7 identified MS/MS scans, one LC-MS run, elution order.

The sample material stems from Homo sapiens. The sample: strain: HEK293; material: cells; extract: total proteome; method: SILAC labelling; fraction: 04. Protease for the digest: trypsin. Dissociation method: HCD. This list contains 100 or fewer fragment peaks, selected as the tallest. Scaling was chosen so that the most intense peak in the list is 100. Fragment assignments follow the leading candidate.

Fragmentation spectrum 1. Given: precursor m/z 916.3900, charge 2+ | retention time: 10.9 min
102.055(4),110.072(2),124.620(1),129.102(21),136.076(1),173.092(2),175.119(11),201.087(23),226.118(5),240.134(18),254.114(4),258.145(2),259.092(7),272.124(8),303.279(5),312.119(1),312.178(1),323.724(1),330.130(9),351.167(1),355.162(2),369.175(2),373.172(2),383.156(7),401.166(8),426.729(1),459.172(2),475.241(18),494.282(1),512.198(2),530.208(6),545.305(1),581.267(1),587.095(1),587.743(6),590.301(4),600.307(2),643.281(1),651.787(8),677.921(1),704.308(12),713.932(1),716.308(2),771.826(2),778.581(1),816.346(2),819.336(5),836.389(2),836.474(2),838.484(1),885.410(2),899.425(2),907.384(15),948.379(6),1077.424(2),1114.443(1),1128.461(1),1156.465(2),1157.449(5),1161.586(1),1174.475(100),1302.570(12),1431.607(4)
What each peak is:
175.119 → y(1) +R
312.178 → y(2) +H
475.241 → y(3) +Y
704.308 → y(5) +ND
819.336 → y(6) +D
948.379 → y(7) +E
1077.424 → y(8) +E
1174.475 → y(9) +P
587.743 → y(9)++
1302.570 → y(10) +K
651.787 → y(10)++
1431.607 → y(11) +E
716.308 → y(11)++
816.346 → y(13)++ +AE
201.087 → b(2) +EA
272.124 → b(3) +A
401.166 → b(4) +E
530.208 → b(5) +E
1128.461 → b(10)
1156.465 → y(9)-H2O
1157.449 → y(9)-NH3
643.281 → y(10)-NH3++
771.826 → y(12)-H2O++
254.114 → b(3)-H2O
383.156 → b(4)-H2O
512.198 → b(5)-H2O
369.175 → b(7)-H2O++
102.055 → a(1)
173.092 → a(2)
373.172 → a(4)
907.384 → precursor-H2O++
240.134 → internal EK-H2O
258.145 → internal EK
259.092 → internal EE
312.119 → internal AEE-H2O
330.130 → internal AEE
110.072 → Imm-H
136.076 → Imm-Y
Leading candidate: EAAEEKPEEDNDYHR (secure)

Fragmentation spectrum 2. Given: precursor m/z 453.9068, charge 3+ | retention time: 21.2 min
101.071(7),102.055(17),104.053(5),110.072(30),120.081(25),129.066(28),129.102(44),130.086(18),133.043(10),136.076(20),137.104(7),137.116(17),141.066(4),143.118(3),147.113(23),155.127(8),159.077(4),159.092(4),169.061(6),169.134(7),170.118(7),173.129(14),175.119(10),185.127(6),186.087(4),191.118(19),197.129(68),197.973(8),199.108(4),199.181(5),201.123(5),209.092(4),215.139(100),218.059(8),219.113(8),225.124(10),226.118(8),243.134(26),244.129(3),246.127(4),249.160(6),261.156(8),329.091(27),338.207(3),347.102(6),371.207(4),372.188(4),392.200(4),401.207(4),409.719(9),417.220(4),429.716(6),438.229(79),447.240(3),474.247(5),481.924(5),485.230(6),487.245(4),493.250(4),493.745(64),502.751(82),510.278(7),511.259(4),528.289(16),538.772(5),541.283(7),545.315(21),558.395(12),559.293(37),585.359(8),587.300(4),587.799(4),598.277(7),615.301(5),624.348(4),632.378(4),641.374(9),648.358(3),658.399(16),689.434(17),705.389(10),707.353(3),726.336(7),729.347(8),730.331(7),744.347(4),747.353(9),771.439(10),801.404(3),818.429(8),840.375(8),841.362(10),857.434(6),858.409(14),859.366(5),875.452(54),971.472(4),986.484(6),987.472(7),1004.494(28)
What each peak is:
147.113 → y(1) +K
261.156 → y(2) +N
545.315 → y(4) +RQ
658.399 → y(5) +I
818.429 → y(6) +C[Carbamidomethyl]
409.719 → y(6)++
875.452 → y(7) +G
438.229 → y(7)++
1004.494 → y(8) +E
502.751 → y(8)++
559.293 → y(9)++ +I
243.134 → b(2) +EI
129.102 → y(1)-H2O
130.086 → y(1)-NH3
244.129 → y(2)-NH3
372.188 → y(3)-NH3
528.289 → y(4)-NH3
641.374 → y(5)-NH3
801.404 → y(6)-NH3
401.207 → y(6)-NH3++
429.716 → y(7)-NH3++
986.484 → y(8)-H2O
987.472 → y(8)-NH3
493.745 → y(8)-H2O++
225.124 → b(2)-H2O
338.207 → b(3)-H2O
102.055 → a(1)
215.139 → a(2)
218.059 → internal GC[Carbamidomethyl]
329.091 → internal EGC[Carbamidomethyl]-H2O
347.102 → internal EGC[Carbamidomethyl]
487.245 → internal GC[Carbamidomethyl]IR
101.071 → Imm-Q
133.043 → Imm-C(cam)
Leading candidate: EIIEGC[Carbamidomethyl]IRQNK (secure)

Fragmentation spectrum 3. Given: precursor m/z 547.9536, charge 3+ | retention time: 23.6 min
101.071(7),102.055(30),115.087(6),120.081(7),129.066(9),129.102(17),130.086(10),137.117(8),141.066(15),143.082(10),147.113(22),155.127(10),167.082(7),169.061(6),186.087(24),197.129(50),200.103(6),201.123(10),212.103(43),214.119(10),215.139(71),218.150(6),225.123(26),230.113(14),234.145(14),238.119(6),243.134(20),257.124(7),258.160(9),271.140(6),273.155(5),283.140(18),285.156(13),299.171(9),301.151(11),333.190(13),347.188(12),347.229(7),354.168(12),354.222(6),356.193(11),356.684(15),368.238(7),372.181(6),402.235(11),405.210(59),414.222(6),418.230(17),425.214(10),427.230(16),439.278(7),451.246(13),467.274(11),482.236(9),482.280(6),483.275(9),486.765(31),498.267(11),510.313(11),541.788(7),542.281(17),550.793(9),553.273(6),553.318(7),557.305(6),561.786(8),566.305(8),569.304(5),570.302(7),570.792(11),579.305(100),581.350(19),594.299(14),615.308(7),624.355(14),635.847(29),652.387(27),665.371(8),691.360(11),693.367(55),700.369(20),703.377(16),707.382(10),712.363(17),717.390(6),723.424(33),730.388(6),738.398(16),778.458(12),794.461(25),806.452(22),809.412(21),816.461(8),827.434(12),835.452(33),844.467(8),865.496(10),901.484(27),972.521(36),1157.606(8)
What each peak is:
147.113 → y(1) +K
218.150 → y(2) +A
402.235 → y(4) +PS
844.467 → y(8)
901.484 → y(9) +G
451.246 → y(9)++
972.521 → y(10) +A
486.765 → y(10)++
550.793 → y(11)++ +Q
1157.606 → y(12) +G
579.305 → y(12)++
635.847 → y(13)++ +I
700.369 → y(14)++ +E
243.134 → b(2) +EL
372.181 → b(3) +E
542.281 → b(5) +IG
129.102 → y(1)-H2O
130.086 → y(1)-NH3
201.123 → y(2)-NH3
827.434 → y(8)-NH3
414.222 → y(8)-NH3++
541.788 → y(11)-H2O++
570.302 → y(12)-H2O++
570.792 → y(12)-NH3++
691.360 → y(14)-H2O++
225.123 → b(2)-H2O
354.168 → b(3)-H2O
102.055 → a(1)
215.139 → a(2)
257.124 → internal GQA
299.171 → internal IGQ
101.071 → Imm-Q
Leading candidate: ELEIGQAGSQRAPSAK (probable)

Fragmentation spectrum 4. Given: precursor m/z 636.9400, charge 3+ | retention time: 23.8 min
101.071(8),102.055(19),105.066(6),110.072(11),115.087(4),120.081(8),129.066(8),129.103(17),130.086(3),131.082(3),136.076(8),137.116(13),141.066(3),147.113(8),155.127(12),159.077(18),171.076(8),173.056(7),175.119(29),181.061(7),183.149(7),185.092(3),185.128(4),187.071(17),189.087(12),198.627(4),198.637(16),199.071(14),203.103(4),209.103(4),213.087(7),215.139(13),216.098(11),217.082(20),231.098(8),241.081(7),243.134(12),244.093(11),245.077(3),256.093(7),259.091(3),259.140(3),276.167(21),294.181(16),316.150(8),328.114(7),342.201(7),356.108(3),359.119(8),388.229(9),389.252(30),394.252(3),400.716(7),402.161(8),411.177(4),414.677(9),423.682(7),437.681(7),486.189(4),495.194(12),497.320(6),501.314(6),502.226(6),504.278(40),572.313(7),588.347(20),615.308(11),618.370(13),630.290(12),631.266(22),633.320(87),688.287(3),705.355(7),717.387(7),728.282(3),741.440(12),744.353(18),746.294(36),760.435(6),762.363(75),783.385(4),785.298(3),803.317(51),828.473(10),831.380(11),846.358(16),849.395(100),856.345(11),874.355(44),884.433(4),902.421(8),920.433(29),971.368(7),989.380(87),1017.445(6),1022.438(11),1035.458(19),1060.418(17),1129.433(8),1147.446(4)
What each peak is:
175.119 → y(1) +R
276.167 → y(2) +T
389.252 → y(3) +L
504.278 → y(4) +D
633.320 → y(5) +E
762.363 → y(6) +E
849.395 → y(7) +S
920.433 → y(8) +A
1035.458 → y(9) +D
217.082 → b(2) +DT
502.226 → b(4) +RE
631.266 → b(5) +E
746.294 → b(6) +D
803.317 → b(7) +G
402.161 → b(7)++
874.355 → b(8) +A
437.681 → b(8)++
989.380 → b(9) +D
495.194 → b(9)++
1060.418 → b(10) +A
1147.446 → b(11) +S
259.140 → y(2)-NH3
615.308 → y(5)-H2O
744.353 → y(6)-H2O
831.380 → y(7)-H2O
902.421 → y(8)-H2O
1017.445 → y(9)-H2O
199.071 → b(2)-H2O
728.282 → b(6)-H2O
785.298 → b(7)-H2O
856.345 → b(8)-H2O
971.368 → b(9)-H2O
486.189 → b(9)-H2O++
1129.433 → b(11)-H2O
189.087 → a(2)
846.358 → a(8)
101.071 → internal GA-CO
129.066 → internal GA
131.082 → internal AS-CO
141.066 → internal AS-H2O
159.077 → internal AS
173.056 → internal DG
187.071 → internal AD
215.139 → internal LT
231.098 → internal EE-CO
241.081 → internal EE-H2O
244.093 → internal DGA
245.077 → internal ED
259.091 → internal EE
359.119 → internal DGAD
102.055 → Imm-E
Leading candidate: DTREEDGADASEEDLTR (secure)

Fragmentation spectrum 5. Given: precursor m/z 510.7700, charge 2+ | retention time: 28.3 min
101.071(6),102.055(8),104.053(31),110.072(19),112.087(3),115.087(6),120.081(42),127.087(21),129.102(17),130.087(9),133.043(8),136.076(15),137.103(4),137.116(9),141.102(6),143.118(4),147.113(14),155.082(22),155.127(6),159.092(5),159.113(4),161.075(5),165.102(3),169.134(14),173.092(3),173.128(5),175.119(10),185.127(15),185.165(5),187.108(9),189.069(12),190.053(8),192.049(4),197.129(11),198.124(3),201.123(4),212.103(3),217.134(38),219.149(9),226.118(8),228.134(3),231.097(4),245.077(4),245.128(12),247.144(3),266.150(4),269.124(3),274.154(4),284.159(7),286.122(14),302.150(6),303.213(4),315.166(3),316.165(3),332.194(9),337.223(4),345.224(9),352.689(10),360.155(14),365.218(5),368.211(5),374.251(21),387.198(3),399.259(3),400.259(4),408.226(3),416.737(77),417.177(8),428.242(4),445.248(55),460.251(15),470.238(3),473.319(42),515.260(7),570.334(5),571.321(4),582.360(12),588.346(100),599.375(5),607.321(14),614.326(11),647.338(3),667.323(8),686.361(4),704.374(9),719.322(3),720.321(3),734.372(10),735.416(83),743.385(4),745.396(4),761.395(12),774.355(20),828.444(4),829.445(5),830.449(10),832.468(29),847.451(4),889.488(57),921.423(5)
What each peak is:
147.113 → y(1) +K
303.213 → y(2) +R
374.251 → y(3) +A
473.319 → y(4) +V
588.346 → y(5) +D
735.416 → y(6) +F
368.211 → y(6)++
832.468 → y(7) +P
416.737 → y(7)++
889.488 → y(8) +G
445.248 → y(8)++
189.069 → b(2) +MG
286.122 → b(3) +P
129.102 → y(1)-H2O
130.087 → y(1)-NH3
570.334 → y(5)-H2O
571.321 → y(5)-NH3
408.226 → y(7)-NH3++
161.075 → a(2)
127.087 → internal GP-CO
155.082 → internal GP
217.134 → internal PF-CO
245.128 → internal PF
302.150 → internal GPF
360.155 → internal PFD
417.177 → internal GPFD
686.361 → internal PFDVAR
104.053 → Imm-M
112.087 → Imm-R-NH3
120.081 → Imm-F
Leading candidate: MGPFDVARK (secure)

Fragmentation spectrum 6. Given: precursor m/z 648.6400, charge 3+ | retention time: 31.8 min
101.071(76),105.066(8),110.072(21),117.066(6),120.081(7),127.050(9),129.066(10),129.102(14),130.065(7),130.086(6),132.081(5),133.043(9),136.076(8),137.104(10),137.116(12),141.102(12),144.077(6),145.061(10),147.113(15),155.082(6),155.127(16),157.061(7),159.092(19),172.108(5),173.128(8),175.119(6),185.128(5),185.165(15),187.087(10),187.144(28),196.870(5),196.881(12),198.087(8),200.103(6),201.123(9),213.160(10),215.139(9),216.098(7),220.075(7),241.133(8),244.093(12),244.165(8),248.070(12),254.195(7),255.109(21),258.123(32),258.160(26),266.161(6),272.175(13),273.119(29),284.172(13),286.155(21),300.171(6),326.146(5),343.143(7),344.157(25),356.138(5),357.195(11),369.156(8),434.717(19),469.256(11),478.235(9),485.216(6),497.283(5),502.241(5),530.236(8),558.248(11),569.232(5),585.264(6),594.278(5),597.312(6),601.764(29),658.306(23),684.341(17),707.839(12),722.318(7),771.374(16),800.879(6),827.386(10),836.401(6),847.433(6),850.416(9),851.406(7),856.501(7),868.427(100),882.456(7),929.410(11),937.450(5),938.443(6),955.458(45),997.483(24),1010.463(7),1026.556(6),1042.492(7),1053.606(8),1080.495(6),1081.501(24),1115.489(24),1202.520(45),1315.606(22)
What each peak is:
147.113 → y(1) +K
284.172 → y(2) +H
469.256 → y(4) +GQ
597.312 → y(5) +Q
684.341 → y(6) +S
771.374 → y(7) +S
868.427 → y(8) +P
434.717 → y(8)++
955.458 → y(9) +S
478.235 → y(9)++
1115.489 → y(10) +C[Carbamidomethyl]
558.248 → y(10)++
1202.520 → y(11) +S
601.764 → y(11)++
1315.606 → y(12) +L
658.306 → y(12)++
707.839 → y(13)++ +V
800.879 → y(14)++ +W
836.401 → y(15)++ +A
145.061 → b(2) +GS
273.119 → b(3) +Q
344.157 → b(4) +A
530.236 → b(5) +W
129.102 → y(1)-H2O
130.086 → y(1)-NH3
266.161 → y(2)-H2O
850.416 → y(8)-H2O
851.406 → y(8)-NH3
937.450 → y(9)-H2O
827.386 → y(15)-H2O++
127.050 → b(2)-H2O
255.109 → b(3)-H2O
326.146 → b(4)-H2O
117.066 → a(2)
502.241 → a(5)
172.108 → internal QA-CO
173.128 → internal LS-CO
185.165 → internal VL-CO
198.087 → internal SQ-H2O
200.103 → internal QA
201.123 → internal LS
213.160 → internal VL
216.098 → internal SQ
220.075 → internal SC[Carbamidomethyl]-CO
248.070 → internal SC[Carbamidomethyl]
258.123 → internal AW
258.160 → internal WV-CO
286.155 → internal WV
585.264 → internal PSSQGQ
101.071 → Imm-Q
110.072 → Imm-H
133.043 → Imm-C(cam)
159.092 → Imm-W
Leading candidate: GSQAWVLSC[Carbamidomethyl]SPSSQGQHK (secure)

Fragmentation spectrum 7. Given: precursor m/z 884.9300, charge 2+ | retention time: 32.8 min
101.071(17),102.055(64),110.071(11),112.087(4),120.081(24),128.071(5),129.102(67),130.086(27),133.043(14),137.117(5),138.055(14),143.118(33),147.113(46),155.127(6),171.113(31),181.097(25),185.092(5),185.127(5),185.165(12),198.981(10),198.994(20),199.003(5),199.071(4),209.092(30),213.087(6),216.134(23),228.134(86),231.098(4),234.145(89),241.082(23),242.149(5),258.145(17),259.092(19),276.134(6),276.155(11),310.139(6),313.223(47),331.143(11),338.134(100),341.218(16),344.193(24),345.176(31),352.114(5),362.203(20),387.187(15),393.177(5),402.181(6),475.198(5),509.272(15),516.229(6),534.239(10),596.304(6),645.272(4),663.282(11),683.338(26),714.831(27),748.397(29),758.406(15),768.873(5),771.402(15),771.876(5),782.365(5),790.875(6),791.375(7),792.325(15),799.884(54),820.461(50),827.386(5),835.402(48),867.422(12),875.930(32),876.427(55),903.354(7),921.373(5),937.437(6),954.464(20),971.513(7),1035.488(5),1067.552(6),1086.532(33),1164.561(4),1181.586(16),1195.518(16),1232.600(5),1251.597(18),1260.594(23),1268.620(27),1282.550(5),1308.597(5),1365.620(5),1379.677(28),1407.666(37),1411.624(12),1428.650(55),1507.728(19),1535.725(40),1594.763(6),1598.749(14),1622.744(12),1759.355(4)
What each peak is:
147.113 → y(1) +K
234.145 → y(2) +S
362.203 → y(3) +Q
509.272 → y(4) +F
596.304 → y(5) +S
683.338 → y(6) +S
954.464 → y(8) +RD
1067.552 → y(9) +I
1181.586 → y(10) +N
1268.620 → y(11) +S
1428.650 → y(12) +C[Carbamidomethyl]
714.831 → y(12)++
1598.749 → y(14) +GL
799.884 → y(14)++
835.402 → y(15)++ +A
171.113 → b(2) +VA
228.134 → b(3) +G
341.218 → b(4) +L
971.513 → b(9)
1086.532 → b(10) +D
1260.594 → b(12) +SS
1407.666 → b(13) +F
1535.725 → b(14) +Q
129.102 → y(1)-H2O
130.086 → y(1)-NH3
216.134 → y(2)-H2O
344.193 → y(3)-H2O
345.176 → y(3)-NH3
937.437 → y(8)-NH3
1164.561 → y(10)-NH3
1251.597 → y(11)-NH3
1411.624 → y(12)-NH3
790.875 → y(14)-H2O++
791.375 → y(14)-NH3++
143.118 → a(2)
313.223 → a(4)
1232.600 → a(12)
1379.677 → a(13)
1507.728 → a(14)
875.930 → precursor-H2O++
876.427 → precursor-NH3++
242.149 → internal AGL
276.134 → internal FQ
331.143 → internal GLC[Carbamidomethyl]
402.181 → internal AGLC[Carbamidomethyl]
475.198 → internal LC[Carbamidomethyl]SN
101.071 → Imm-Q
112.087 → Imm-R-NH3
120.081 → Imm-F
133.043 → Imm-C(cam)
Leading candidate: VAGLC[Carbamidomethyl]SNIRDSSFQSK (probable)